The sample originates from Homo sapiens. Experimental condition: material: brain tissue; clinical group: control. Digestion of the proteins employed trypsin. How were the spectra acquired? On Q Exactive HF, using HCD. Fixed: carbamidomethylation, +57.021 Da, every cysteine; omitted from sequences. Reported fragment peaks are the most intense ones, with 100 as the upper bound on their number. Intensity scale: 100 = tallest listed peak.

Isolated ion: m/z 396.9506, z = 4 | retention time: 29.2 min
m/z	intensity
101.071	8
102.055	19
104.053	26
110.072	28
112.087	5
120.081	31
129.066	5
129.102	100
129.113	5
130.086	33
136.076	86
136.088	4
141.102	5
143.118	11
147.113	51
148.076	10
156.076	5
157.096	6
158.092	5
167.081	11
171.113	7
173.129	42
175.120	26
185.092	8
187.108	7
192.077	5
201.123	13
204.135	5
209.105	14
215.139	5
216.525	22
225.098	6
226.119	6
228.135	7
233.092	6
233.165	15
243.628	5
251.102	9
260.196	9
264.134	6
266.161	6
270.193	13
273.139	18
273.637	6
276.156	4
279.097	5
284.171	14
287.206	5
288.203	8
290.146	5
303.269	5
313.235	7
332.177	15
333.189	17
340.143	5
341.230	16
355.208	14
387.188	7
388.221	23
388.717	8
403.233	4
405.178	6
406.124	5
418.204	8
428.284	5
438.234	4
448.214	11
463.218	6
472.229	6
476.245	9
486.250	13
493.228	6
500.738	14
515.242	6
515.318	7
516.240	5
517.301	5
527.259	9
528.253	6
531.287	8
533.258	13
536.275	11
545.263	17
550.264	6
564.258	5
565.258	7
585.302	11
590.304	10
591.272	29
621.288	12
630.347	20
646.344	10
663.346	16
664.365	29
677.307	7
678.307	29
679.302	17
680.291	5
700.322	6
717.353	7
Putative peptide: RLAEDDKDGVMAHK, 99%
Modifications: none
Elemental formula: C65H109N21O23S
Monoisotopic mass: 1583.7726 Da
Share of listed intensity explained: 32%
Cleavages seen: 10 of 13
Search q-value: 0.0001
Fragment ions: 147.113 [y1], 284.171 [y2], 355.208 [y3], 486.250 [y4], 243.628 [y4++], 270.193 [b2], 341.230 [b3], 585.302 [b5], 700.322 [b6], 472.229 [b8++], 500.738 [b9++], 550.264 [b10++], 129.102 [y1-H2O], 130.086 [y1-NH3], 266.161 [y2-H2O], 463.218 [b8-H2O++], 129.113 [a1], 313.235 [a3], 340.143 [MAH internal], 102.055 [imm. E], 104.053 [imm. M], 110.072 [imm. H], 112.087 [imm. R-NH3]